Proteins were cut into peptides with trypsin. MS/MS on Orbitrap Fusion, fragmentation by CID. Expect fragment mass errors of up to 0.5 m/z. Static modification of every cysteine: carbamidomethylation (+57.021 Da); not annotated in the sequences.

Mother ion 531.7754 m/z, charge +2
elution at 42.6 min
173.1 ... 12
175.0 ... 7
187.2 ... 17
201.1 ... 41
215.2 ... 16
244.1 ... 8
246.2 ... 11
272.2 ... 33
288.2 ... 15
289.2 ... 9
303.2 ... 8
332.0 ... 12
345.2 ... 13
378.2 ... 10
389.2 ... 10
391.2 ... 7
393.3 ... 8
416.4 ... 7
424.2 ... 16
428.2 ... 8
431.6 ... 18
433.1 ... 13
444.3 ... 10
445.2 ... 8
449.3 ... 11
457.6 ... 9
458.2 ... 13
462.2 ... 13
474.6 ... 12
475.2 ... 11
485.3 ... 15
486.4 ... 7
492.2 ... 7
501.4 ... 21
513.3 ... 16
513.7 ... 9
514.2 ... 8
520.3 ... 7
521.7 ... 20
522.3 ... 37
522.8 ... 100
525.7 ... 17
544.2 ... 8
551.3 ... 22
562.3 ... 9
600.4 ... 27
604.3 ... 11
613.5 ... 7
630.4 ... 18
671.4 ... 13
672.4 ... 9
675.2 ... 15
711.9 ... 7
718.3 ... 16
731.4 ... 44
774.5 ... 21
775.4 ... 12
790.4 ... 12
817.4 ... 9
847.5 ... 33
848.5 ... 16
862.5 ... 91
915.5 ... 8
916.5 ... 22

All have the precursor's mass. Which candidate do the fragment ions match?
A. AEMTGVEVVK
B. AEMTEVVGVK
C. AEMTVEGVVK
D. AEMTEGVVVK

AEMTEGVVVK, option D.

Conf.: 99%
Assignments: 522.8 prec-H2O 2+, 862.5 y8, 731.4 y7, 201.1 b2, 916.5 b9, 501.4 y5, 630.4 y6, 718.3 b7, 345.2 y3, 433.1 b4, 173.1 a2, 332.0 b3, 246.2 y2, 444.3 y4, 817.4 b8, 562.3 b5, 544.2 b5-H2O, 613.5 y6-NH3